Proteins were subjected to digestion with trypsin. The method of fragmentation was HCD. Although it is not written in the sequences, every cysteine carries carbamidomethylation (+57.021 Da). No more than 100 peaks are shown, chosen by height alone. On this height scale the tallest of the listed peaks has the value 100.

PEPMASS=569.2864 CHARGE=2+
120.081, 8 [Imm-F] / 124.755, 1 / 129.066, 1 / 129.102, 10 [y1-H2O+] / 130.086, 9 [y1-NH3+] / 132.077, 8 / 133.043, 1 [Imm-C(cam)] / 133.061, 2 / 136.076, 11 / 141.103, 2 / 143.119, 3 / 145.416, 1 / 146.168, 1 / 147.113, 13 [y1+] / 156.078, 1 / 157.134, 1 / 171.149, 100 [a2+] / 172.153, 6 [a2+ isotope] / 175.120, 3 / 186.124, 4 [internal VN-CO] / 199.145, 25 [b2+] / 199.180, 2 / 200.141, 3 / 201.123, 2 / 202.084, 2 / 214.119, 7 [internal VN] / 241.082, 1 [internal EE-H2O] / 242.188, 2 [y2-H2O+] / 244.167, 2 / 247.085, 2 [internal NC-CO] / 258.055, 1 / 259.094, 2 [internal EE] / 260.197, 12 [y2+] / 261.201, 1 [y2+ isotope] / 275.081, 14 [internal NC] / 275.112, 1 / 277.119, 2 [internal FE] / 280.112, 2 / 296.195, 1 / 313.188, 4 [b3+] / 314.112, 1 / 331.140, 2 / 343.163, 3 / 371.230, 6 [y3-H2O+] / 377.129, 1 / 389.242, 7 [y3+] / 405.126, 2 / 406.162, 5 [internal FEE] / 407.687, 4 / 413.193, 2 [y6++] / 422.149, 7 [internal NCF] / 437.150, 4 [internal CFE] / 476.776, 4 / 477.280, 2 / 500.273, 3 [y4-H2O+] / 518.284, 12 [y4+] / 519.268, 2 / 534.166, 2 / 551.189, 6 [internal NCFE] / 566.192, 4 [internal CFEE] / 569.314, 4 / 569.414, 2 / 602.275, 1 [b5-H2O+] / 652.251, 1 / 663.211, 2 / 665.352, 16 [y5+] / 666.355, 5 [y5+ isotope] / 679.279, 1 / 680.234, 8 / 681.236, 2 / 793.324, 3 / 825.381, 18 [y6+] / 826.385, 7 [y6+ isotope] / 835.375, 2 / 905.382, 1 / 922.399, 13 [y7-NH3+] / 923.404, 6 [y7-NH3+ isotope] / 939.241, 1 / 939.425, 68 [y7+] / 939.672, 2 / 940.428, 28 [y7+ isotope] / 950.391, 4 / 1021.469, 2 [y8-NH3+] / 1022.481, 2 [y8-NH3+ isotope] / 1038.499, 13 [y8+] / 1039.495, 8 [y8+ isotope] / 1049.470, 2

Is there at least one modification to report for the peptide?
No, none.

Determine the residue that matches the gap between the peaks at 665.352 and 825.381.
Between the peaks lies a gap of 160.029, matching cysteine (C) with carbamidomethylation, for which the residue mass is 160.031.

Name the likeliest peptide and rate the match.
VVNCFEELK
Certainty: firm

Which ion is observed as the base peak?
m/z 171.149 is identified as a2+, representing the first 2 residues (VV), charge 1+, minus CO.

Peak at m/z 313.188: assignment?
The peak at m/z 313.188 is b3+: the first 3 residues (VVN), charge 1+.

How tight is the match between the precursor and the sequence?
Taking 569.2841 as the calculated m/z, the error equals +4.1 ppm.

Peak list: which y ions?
y1, y2, y3, y4, y5, y6, y7 and y8.